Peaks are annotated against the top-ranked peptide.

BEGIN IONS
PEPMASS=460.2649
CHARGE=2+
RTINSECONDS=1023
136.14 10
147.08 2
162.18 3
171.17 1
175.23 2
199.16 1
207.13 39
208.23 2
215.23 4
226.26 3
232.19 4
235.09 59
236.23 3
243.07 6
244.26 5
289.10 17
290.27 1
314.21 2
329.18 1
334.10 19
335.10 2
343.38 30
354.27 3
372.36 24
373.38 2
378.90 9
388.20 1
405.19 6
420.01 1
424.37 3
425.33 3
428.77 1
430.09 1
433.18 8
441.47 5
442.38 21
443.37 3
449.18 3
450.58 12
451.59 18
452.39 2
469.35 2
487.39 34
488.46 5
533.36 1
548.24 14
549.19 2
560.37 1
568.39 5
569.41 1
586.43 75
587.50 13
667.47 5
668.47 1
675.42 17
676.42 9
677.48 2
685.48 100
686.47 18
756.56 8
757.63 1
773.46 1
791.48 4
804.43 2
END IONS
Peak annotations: {"372.36": "y3", "487.39": "y4", "586.43": "y5", "685.48": "y6", "343.38": "y6++", "756.56": "y7", "378.90": "y7++", "235.09": "b2", "334.10": "b3", "433.18": "b4", "548.24": "b5", "773.46": "b7", "226.26": "y2-H2O", "354.27": "y3-H2O", "469.35": "y4-H2O", "568.39": "y5-H2O", "667.47": "y6-H2O", "207.13": "a2", "451.59": "precursor-H2O++", "373.38": "y3 13C", "488.46": "y4 13C", "549.19": "b5 13C", "587.50": "y5 13C", "686.47": "y6 13C", "757.63": "y7 13C"}
Proposed peptide: YAVVDKPK, probability 99%
Modifications: none | Calculated monoisotopic mass: 918.5175 Da | Precursor error: -2.4 ppm | Matched intensity: 75% | Backbone bonds with an ion: 6 of 7 | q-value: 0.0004 | Source protein: Fumarate reductase (BatF92_43250, A0A0P0ENZ9) | Organism: Bacteroides thetaiotaomicron | Measured neutral mass: 918.515 Da

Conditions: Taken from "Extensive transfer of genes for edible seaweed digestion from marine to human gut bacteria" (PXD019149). Sample species: Bacteroides thetaiotaomicron. Conditions of this sample: strain: 3731. Proteins were cut into peptides with trypsin. MS2 spectra: CID, acquired on LTQ Orbitrap Classic. Expect fragment mass errors of up to 0.5 m/z.